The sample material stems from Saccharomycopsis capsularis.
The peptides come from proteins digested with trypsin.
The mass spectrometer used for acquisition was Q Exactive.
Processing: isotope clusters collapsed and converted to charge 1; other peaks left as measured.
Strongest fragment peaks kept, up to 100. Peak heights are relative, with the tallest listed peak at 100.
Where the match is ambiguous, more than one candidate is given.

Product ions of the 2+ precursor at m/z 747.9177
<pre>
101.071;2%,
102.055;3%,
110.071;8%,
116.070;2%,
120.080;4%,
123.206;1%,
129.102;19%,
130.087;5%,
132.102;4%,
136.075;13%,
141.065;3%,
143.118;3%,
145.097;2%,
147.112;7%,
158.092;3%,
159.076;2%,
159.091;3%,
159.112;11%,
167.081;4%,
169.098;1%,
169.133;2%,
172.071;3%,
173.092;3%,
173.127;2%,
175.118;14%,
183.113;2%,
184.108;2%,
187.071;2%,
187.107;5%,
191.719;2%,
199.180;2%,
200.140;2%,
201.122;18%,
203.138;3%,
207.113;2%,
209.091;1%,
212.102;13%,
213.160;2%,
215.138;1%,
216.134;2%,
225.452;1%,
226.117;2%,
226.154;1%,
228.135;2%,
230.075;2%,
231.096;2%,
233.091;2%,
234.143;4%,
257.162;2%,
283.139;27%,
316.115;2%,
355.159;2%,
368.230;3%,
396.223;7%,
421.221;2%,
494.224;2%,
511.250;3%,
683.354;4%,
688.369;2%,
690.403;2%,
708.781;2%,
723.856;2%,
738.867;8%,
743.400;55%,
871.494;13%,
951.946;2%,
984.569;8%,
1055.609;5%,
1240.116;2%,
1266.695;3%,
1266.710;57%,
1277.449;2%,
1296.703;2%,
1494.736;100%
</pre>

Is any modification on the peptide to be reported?
No.

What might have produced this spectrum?
DLPNALKPQEITR
Estimated confidence: 99%

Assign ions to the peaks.
Imm-Q (101.071); Imm-E (102.055); y1-NH3 (158.092); y1 (175.118); a2 (201.122); PNA internal (283.139); PQE internal (355.159); LPNA internal (396.223); b5-NH3 (494.224); b5 (511.250); y12++ (690.403); y6 (743.400); y7 (871.494); y8 (984.569); y9 (1055.609); y11 (1266.710)